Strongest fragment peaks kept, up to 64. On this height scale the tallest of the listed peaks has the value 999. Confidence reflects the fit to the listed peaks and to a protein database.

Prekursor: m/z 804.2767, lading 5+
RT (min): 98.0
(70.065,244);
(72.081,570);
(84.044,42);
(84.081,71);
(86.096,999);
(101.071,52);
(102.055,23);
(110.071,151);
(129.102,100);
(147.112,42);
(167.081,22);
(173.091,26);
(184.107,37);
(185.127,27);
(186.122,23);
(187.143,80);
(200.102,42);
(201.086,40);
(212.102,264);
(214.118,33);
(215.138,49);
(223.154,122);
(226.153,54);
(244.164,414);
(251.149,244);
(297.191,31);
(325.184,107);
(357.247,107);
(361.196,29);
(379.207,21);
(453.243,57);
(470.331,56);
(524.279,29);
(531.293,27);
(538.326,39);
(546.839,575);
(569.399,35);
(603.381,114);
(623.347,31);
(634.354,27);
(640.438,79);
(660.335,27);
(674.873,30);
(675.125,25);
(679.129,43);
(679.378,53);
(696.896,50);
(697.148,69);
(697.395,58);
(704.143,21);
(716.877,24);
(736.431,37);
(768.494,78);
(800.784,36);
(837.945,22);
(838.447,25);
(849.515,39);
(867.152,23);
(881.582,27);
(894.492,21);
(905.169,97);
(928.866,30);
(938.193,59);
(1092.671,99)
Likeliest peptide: HLQLAIRNDEELNKLLGKVTIAQGGVLPNIQAVLLPK at M+1 (confidence 90%)
Modifications: none | Chemical formula: C181H311N51O51 | Intensity explained: 87% | Measured neutral mass: 4016.347 Da (M+1 peak)
Peak assignments: y1 = 147.11; y2 = 244.16; y3 = 357.25; y4 = 470.33; y5 = 569.40; y6 = 640.44; y7 = 768.49; y8 = 881.58; y10 = 1092.67; y10 2+ = 546.84; y11 2+ = 603.38; b2 = 251.15; b3 = 379.21; b9 2+ = 531.29; b11 2+ = 660.34; b12 2+ = 716.88; b14 2+ = 837.95; b15 2+ = 894.49; b16 3+ = 634.35; y1-H2O = 129.10; y2-H2O = 226.15; y10-NH3 2+ = 538.33; b3-H2O = 361.20; a2 = 223.15; internal PN-CO = 184.11; internal LA = 185.13; internal GK = 186.12; internal TI-CO = 187.14; internal AQ = 200.10; internal PN = 212.10; internal GGV = 214.12; internal TI = 215.14; internal LPN = 325.18; internal PNIQ = 453.24; internal PNIQA = 524.28; internal PNIQAV = 623.35; P immonium = 70.07; V immonium = 72.08; E-H2O immonium = 84.04; K-NH3 immonium = 84.08; L/I immonium = 86.10; Q immonium = 101.07; E immonium = 102.06; H immonium = 110.07; b14 2+ isotope = 838.45

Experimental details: The sample analysed here came from Homo sapiens. Recorded for this sample: strain: U2OS; material: cells; method: SILAC labelling, Q Exactive. Cleavage enzyme: trypsin. Fragmented by HCD.